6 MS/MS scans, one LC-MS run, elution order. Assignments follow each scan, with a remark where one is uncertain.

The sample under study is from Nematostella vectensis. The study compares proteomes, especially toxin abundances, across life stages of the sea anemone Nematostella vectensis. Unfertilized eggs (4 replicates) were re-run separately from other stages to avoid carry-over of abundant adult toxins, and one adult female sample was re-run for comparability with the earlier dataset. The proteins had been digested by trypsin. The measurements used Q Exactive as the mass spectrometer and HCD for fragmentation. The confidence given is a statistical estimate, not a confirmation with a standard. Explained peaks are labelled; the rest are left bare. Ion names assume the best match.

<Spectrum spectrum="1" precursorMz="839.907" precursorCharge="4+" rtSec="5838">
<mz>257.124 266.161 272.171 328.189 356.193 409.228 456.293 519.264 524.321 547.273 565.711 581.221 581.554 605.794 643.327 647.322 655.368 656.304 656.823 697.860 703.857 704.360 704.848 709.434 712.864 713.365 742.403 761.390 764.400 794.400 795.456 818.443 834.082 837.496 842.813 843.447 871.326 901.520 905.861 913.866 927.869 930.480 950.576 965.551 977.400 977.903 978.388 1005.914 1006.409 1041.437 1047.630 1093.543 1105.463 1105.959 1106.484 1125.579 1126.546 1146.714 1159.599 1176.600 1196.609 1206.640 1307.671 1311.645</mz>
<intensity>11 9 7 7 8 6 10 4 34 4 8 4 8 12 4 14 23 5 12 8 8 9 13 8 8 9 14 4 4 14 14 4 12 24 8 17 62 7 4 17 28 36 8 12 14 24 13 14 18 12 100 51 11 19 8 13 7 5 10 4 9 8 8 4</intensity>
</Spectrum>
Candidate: not identified

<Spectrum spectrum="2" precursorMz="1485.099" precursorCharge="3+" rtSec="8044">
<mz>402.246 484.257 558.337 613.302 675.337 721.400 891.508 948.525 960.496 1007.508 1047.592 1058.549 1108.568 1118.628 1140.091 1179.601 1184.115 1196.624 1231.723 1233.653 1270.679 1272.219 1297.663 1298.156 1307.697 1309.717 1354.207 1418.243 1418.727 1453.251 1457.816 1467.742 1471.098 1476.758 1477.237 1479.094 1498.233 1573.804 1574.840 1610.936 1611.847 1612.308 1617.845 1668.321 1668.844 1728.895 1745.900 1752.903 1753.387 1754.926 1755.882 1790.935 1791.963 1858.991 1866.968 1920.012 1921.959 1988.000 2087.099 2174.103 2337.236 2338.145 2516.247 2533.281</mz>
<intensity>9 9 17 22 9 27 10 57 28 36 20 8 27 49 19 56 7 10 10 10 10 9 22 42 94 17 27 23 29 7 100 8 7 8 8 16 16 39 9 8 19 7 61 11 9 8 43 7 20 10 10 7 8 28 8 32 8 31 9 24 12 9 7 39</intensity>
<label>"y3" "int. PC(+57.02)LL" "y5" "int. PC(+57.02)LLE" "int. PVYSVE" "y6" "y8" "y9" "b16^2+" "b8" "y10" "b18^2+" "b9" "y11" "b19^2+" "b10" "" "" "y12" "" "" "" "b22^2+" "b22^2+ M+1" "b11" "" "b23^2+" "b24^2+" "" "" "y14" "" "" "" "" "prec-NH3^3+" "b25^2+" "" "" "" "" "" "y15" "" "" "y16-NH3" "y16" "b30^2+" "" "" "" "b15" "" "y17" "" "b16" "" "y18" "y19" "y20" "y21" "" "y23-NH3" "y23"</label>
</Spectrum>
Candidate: RVLYAC(+57.02)MLTAKPC(+57.02)LLEPVYSVEIQC(+57.02)PEIAVGGIYGVLNR isolated at M+1
Confidence in the match: 98%
Other candidates: none found
PTMs: carbamidomethylation on C6, carbamidomethylation on C13 and carbamidomethylation on C25 | Monoisotopic mass: 4451.2878 Da | Matched intensity: 78% | Protein match: Elongation factor 2 (Q7YZJ6) | Organism: Nematostella vectensis

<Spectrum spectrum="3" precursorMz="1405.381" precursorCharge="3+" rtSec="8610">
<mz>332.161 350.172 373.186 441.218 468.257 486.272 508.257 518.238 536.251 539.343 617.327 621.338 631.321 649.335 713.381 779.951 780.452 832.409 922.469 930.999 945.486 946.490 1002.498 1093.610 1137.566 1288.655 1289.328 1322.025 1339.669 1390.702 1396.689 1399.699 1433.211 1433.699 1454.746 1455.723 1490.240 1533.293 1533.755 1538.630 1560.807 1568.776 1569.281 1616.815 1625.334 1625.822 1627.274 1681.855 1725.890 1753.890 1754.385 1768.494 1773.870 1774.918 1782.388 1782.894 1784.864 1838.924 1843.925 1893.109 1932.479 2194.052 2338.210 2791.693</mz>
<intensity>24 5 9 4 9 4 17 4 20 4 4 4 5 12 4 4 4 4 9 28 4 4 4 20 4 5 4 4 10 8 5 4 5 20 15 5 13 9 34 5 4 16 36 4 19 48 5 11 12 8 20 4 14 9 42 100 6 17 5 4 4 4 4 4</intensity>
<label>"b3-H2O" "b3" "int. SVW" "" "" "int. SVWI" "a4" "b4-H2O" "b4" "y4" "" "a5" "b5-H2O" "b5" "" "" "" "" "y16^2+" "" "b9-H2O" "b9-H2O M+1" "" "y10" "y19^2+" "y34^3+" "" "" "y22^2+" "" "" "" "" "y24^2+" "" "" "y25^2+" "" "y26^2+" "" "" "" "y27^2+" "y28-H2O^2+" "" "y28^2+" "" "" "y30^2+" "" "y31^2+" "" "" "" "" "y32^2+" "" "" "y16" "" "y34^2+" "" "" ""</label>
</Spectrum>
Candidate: YSVWIGGSILASLSTFQQ(+0.98)MWISKQEYDESGPAIVHRK isolated at M+1
Confidence in the match: 50%
Other candidates: YSVWIGGSILASLSTFQ(+0.98)QMWISKQEYDESGPAIVHRK isolated at M+1 [40%]
Protein match: Actin (NEMVEDRAFT_v1g210933, A7SEA7) | Organism: Nematostella vectensis

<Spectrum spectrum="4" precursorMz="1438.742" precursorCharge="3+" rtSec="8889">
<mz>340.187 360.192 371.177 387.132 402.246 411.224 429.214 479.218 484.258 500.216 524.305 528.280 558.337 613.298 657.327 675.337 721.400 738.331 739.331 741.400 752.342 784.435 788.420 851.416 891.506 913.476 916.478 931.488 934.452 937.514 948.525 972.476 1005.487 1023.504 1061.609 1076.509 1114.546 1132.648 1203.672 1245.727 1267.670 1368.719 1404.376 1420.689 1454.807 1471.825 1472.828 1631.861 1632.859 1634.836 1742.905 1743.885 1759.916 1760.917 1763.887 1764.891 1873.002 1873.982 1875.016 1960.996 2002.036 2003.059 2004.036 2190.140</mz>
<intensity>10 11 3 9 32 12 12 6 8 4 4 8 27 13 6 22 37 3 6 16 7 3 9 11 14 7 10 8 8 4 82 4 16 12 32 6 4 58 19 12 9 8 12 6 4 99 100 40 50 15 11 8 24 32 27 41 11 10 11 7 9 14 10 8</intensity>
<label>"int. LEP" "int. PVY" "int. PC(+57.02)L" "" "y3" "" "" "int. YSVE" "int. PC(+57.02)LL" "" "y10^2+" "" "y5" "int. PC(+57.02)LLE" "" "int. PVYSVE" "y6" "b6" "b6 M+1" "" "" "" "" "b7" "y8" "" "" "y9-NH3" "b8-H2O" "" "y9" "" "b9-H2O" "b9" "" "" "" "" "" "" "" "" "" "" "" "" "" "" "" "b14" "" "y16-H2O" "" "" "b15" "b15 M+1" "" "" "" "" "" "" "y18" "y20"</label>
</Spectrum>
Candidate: VLYAC(+57.02)MLTAKPC(+57.02)LLEPVYSVEIQC(+57.02)P(+15.99)EIAVGGIYGVLNR isolated at M+2
Confidence in the match: 60%
Other candidates: none found

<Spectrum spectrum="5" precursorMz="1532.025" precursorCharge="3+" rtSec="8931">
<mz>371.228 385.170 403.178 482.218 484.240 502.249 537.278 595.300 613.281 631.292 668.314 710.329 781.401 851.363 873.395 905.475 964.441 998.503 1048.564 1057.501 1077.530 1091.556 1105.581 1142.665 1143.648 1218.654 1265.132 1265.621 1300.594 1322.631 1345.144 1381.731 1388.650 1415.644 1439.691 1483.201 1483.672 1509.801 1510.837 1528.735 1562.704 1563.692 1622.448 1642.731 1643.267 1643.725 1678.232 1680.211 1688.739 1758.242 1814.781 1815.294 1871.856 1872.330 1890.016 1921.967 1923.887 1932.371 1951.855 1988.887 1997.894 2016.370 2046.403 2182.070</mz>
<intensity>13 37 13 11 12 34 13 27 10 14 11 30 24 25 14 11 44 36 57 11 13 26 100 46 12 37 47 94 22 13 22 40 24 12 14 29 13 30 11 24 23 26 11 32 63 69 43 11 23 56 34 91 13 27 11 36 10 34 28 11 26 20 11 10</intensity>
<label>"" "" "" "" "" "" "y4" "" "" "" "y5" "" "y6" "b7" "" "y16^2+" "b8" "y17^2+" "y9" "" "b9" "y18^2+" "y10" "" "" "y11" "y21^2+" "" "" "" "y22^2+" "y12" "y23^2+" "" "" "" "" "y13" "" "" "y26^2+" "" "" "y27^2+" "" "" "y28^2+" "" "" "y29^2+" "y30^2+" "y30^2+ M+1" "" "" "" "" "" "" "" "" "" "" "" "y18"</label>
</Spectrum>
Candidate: LDGLYEC(+57.02)ILC(+57.02)AC(+57.02)C(+57.02)STSC(+57.02)PSYWWNADKYLGPAVLMQAYR isolated at M+2
Confidence in the match: 99%
Other candidates: none found
PTMs: carbamidomethylation on C7, carbamidomethylation on C10, carbamidomethylation on C12, carbamidomethylation on C13 and carbamidomethylation on C17 | Monoisotopic mass: 4591.0238 Da | Matched intensity: 47% | Protein match: Succinate dehydrogenase [ubiquinone] iron-sulfur subunit, mitochondrial (NEMVEDRAFT_v1g181975, A7RU24) | Organism: Nematostella vectensis

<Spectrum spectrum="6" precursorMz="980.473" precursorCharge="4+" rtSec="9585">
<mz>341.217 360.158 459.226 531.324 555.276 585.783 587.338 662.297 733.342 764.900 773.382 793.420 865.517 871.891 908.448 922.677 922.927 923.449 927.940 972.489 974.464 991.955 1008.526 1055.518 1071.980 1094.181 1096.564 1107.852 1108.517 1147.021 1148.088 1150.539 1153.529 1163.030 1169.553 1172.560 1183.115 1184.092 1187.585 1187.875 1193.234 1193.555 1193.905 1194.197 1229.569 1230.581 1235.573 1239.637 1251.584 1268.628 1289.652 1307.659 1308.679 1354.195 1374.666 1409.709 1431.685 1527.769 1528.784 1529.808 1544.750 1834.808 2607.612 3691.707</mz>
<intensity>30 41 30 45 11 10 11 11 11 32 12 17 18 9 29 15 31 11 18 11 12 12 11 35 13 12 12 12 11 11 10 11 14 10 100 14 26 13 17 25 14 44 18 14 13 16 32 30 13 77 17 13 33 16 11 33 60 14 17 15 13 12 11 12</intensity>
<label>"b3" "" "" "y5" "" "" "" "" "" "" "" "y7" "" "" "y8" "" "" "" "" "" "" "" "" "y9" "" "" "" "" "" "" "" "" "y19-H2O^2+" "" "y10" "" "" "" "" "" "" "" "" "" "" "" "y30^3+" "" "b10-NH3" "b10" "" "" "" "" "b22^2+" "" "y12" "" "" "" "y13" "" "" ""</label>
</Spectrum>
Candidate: VIQQESYTYRDPITEFLEC(+57.02)LYVNFDFDGAQKK isolated at M+2
Confidence in the match: 85%
Other candidates: none found
PTMs: carbamidomethylation on C19 | Monoisotopic mass: 3915.8666 Da | Matched intensity: 36% | Protein match: Eukaryotic translation initiation factor 3 subunit E (v1g163572, A7RWP6) | Organism: Nematostella vectensis